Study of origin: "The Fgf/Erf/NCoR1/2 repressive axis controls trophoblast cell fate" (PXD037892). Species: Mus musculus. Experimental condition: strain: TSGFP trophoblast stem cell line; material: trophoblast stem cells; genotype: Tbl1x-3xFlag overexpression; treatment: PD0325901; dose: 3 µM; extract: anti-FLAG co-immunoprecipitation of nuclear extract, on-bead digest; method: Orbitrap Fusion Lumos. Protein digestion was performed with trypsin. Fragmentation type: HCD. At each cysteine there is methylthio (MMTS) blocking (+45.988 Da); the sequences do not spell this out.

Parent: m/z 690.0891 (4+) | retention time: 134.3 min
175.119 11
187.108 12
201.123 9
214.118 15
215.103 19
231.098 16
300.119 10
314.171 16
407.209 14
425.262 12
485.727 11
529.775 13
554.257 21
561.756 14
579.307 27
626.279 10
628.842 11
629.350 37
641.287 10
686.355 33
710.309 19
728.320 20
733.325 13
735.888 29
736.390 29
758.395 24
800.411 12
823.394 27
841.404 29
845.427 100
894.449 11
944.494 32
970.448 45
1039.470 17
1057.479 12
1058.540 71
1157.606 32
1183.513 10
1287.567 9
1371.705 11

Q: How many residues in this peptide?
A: A total of 25 residues.

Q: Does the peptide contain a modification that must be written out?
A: No, none.

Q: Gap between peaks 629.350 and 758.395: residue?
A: The difference is 129.045, which corresponds to glutamate (E), residue mass 129.043.

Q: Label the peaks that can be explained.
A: y1 = 175.119 | internal-VS = 187.108 | internal-SL = 201.123 | internal-VN = 214.118 | internal-VD = 215.103 | b2 = 231.098 | b3-H2O = 300.119 | internal-VDV = 314.171 | y3 = 425.262 | b9^2+ = 485.727 | y9^2+ = 529.775 | b5 = 554.257 | y10^2+ = 579.307 | y11^2+ = 628.842 | y5 = 629.350 | b6 = 641.287 | y12^2+ = 686.355 | b7-H2O = 710.309 | b7 = 728.320 | y13^2+ = 735.888 | y13^2+ isotope = 736.390 | y6 = 758.395 | y14^2+ = 800.411 | b8-H2O = 823.394 | b8 = 841.404 | y7 = 845.427 | y16^2+ = 894.449 | y8 = 944.494 | b9 = 970.448 | b10-H2O = 1039.470 | b10 = 1057.479 | y9 = 1058.540 | y10 = 1157.606 | b12 = 1287.567 | y12 = 1371.705

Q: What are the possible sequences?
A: TESHVSSLESTEVDVVNVSEGFHLR
ID confidence: very strong
Alternatives: none